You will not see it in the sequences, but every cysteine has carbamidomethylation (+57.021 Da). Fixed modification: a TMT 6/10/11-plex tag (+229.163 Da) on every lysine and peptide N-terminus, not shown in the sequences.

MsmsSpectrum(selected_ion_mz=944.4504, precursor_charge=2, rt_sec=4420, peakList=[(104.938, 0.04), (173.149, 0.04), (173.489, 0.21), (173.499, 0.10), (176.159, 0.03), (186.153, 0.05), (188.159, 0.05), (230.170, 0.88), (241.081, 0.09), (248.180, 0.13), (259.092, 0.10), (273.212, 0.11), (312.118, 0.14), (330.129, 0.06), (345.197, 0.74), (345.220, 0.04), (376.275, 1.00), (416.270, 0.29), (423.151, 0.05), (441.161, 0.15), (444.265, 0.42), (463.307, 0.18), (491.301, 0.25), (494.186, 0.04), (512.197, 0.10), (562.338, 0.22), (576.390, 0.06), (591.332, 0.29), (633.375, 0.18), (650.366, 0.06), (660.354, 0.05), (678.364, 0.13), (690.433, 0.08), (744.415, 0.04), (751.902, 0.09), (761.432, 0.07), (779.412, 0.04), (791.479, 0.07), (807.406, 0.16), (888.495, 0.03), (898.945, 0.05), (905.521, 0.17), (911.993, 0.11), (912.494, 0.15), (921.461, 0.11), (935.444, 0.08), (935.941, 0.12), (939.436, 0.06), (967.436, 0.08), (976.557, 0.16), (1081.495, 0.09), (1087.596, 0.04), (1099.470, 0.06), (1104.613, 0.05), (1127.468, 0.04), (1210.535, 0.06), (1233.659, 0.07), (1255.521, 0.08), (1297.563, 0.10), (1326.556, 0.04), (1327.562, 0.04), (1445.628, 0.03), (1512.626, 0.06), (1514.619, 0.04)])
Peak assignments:
376.275	y1
230.170	intact tag
345.197	b1
444.265	b2
416.270	a2
591.332	b3
491.301	y2
562.338	y3
633.375	y4
807.406	b5
678.364	b4
935.941	p-NH3 2+
921.461	y6
1297.563	y9
1081.495	y7
1255.521	b8
935.444	p-H2O 2+
967.436	b6
761.432	y5
939.436	a6
1210.535	y8
1099.470	a7
1512.626	b11
650.366	a4
660.354	b4-H2O
1127.468	b7
1327.562	b9 isotope
1326.556	b9
779.412	a5
Candidate sequences:
1. DVFSECCQAADK: 99%
Elemental formula: C73[13C]8H128N18[15N]2O27S2
Error: -2.4 ppm
Matched intensity: 66%
Bond coverage: 11 of 11
Precursor neutral mass: 1886.886 Da
Order not shown by the fragments: none

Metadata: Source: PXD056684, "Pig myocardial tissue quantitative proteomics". Sampled organism(s): Sus scrofa domesticus. Enzyme: trypsin. Mass spectrometer Orbitrap Fusion, fragmentation HCD.